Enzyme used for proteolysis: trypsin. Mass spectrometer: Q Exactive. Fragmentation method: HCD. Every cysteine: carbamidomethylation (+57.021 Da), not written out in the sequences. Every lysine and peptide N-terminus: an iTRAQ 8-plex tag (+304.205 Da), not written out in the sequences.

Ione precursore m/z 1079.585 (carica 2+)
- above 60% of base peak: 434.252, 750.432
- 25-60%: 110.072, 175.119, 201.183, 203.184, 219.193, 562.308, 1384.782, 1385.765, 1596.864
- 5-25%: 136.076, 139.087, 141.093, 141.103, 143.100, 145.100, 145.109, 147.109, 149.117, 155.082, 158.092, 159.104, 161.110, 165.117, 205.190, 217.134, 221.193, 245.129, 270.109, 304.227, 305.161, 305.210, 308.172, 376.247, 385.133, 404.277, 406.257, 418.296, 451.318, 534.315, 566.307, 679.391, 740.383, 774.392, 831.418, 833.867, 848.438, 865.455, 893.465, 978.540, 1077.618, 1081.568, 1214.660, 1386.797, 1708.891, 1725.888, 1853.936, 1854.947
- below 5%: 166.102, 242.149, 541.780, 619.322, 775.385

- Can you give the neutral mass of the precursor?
  Mass (neutral) 2157.155 Da, computed as (m/z − 1.00728) × 2.

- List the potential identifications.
  EQPDGLHVIDAIMIFR
Certainty: 99%

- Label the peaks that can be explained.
  - 434.252: b1
- 750.432: y6
- 562.308: b2
- 110.072: immonium H
- 1596.864: y14
- 1384.782: y12
- 175.119: y1
- 978.540: y8
- 305.210: whole tag
- 1214.660: y10
- 534.315: a2
- 865.455: y7
- 217.134: internal-IM-CO
- 245.129: internal-IM
- 1077.618: y9
- 270.109: internal-PDG
- 740.383: b11++
- 406.257: a1
- 774.392: b4
- 848.438: y7-NH3
- 566.307: y4
- 305.161: y2-NH3
- 308.172: internal-GLH
- 831.418: b5
- 158.092: y1-NH3
- 679.391: y5
- 1081.568: b7
- 619.322: internal-PDGLHV

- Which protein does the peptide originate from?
  Eukaryotic translation initiation factor 4E (PCOR1329_LOCUS41803, A0ABN9TS45, Prorocentrum cordatum), residues 93 to 108.

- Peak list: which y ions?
  y1, y4, y5, y6, y7, y8, y9, y10, y12 and y14.

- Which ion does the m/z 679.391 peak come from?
  The signal at m/z 679.391 is annotated y5: the last 5 residues (IMIFR), charge 1+.